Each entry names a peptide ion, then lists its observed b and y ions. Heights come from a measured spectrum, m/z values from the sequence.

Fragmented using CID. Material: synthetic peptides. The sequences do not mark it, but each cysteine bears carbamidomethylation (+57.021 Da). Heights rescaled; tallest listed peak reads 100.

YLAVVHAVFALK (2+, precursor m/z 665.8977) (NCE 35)
260.197 3 y2
277.155 28 b2
331.234 5 y3
348.192 33 b3
393.237 11 y7^2
442.771 9 y8^2
447.260 24 b4
478.302 16 y4
492.305 16 y9^2
527.824 96 y10^2
536.303 1 b10^2
546.329 11 b5
577.371 11 y5
584.366 15 y11^2
592.845 1 b11^2
648.408 36 y6
683.388 12 b6
754.425 10 b7
785.467 89 y7
853.493 11 b8
884.535 100 y8
983.604 28 y9
1000.561 8 b9
1054.641 46 y10
1071.599 13 b10
1184.683 15 b11

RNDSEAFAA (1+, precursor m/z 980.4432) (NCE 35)
379.198 7 y4
386.178 100 b3
473.210 17 b4
602.253 73 b5
673.290 19 b6
820.358 48 b7
824.342 3 y8
891.396 66 b8

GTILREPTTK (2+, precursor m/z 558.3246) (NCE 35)
248.160 20 y2
272.160 10 b3
349.208 5 y3
366.206 2 y6^2
384.224 3 b7^2
385.245 6 b4
422.748 6 y7^2
434.748 1 b8^2
446.261 75 y4
479.290 30 y8^2
485.272 6 b9^2
529.814 27 y9^2
541.346 87 b5
575.304 7 y5
670.388 100 b6
731.405 27 y6
767.441 6 b7
844.489 24 y7
868.489 40 b8
957.573 7 y8
969.536 31 b9

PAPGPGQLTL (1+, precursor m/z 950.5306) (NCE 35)
605.304 2 b7
628.366 6 y6
718.388 5 b8
782.441 100 y8
819.436 4 b9
853.478 2 y9